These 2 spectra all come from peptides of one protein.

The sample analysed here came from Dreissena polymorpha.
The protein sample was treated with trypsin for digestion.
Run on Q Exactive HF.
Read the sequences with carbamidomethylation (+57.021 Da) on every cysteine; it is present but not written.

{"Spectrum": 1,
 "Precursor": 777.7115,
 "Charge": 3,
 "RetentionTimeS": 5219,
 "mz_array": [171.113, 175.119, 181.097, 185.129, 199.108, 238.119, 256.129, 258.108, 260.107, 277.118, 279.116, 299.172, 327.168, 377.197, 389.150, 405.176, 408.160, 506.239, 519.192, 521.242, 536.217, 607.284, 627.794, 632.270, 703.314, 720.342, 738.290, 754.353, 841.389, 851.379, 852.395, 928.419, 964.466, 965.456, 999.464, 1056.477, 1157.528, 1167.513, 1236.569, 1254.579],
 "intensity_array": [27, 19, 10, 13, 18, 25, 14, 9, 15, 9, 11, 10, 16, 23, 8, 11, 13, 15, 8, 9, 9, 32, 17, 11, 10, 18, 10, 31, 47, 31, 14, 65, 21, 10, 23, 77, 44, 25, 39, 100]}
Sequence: LAMQEFMILPTGASSFTEAMR (99%)
Identified fragments:
  171.11 internal-PT-CO
  175.12 y1
  181.10 internal-PT-H2O
  185.13 b2
  199.11 internal-PT
  238.12 internal-PTG-H2O
  256.13 internal-PTG
  258.11 internal-QE
  260.11 internal-MQ
  277.12 internal-EF
  279.12 internal-FM
  327.17 internal-PTGA
  377.20 y3
  389.15 internal-MQE
  405.18 internal-QEF
  408.16 internal-EFM
  506.24 y4
  521.24 internal-EFMI
  536.22 internal-MQEF
  607.28 y5
  627.79 y12^2
  703.31 b6-NH3
  720.34 b6
  754.35 y6
  841.39 y7
  851.38 b7
  928.42 y8
  964.47 b8
  999.46 y9
  1056.48 y10
  1157.53 y11
  1236.57 y12-H2O
  1254.58 y12

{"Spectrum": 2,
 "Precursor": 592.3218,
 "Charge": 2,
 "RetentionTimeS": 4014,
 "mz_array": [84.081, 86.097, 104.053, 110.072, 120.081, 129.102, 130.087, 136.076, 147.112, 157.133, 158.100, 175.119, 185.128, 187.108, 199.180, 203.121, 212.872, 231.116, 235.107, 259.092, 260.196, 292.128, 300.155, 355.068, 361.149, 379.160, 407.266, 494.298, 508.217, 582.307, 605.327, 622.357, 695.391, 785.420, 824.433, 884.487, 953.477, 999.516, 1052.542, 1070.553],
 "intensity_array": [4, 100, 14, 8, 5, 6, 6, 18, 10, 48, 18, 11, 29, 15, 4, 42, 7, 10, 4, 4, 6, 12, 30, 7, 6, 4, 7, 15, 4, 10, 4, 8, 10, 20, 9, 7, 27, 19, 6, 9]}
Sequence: LADVYQSFIK (99%)
Identified fragments:
  84.08 imm. K-NH3
  86.10 imm. L/I
  120.08 imm. F
  129.10 y1-H2O
  130.09 y1-NH3
  136.08 imm. Y
  147.11 y1
  157.13 a2
  185.13 b2
  235.11 internal-SF
  260.20 y2
  292.13 internal-YQ
  300.16 b3
  361.15 internal-YQS-H2O
  379.16 internal-YQS
  407.27 y3
  494.30 y4
  605.33 y5-NH3
  622.36 y5
  785.42 y6
  884.49 y7
  999.52 y8
  1052.54 y9-H2O
  1070.55 y9
Probably mixed in: MVEEIYLMR, charge 2, m/z 592.29; its peaks: y1 175.12, b2 231.12, y4 582.31, y5 695.39, y6 824.43, y7 953.48

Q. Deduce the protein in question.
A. Enolase (DPMN_159151, A0A9D4IQG2).

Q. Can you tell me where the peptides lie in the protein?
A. LAMQEFMILPTGASSFTEAMR (163-183), LADVYQSFIK (277-286).

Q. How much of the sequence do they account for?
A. 31 of its 436 residues (7%).